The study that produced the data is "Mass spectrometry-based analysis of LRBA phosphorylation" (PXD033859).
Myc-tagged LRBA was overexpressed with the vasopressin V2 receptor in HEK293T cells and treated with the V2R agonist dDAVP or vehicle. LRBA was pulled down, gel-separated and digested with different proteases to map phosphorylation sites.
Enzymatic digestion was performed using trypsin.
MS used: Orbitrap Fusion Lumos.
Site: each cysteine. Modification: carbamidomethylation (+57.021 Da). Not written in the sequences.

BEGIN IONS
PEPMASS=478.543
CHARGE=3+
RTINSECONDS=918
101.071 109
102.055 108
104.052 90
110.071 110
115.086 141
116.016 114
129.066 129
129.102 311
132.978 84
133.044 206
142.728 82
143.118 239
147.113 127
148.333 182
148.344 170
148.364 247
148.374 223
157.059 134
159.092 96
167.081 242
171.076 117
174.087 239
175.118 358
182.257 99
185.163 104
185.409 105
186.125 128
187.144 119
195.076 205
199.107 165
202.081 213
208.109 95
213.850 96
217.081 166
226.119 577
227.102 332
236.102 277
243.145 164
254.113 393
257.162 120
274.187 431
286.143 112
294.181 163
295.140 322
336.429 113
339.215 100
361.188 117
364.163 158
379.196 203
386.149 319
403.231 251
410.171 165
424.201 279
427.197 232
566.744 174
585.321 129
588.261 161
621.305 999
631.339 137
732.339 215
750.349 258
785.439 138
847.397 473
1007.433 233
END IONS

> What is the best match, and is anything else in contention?
NSPQCPESMEVR - almost certain

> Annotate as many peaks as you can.
175.12 (y1) | 274.19 (y2) | 403.23 (y3) | 621.31 (y5) | 750.35 (y6) | 847.40 (y7) | 424.20 (y7^2+) | 1007.43 (y8) | 202.08 (b2) | 427.20 (b4) | 257.16 (y2-17) | 732.34 (y6-18) | 410.17 (b4-17) | 174.09 (a2) | 386.15 (int PQC) | 101.07 (imm Q) | 102.06 (imm E) | 104.05 (imm M) | 133.04 (imm C(cam))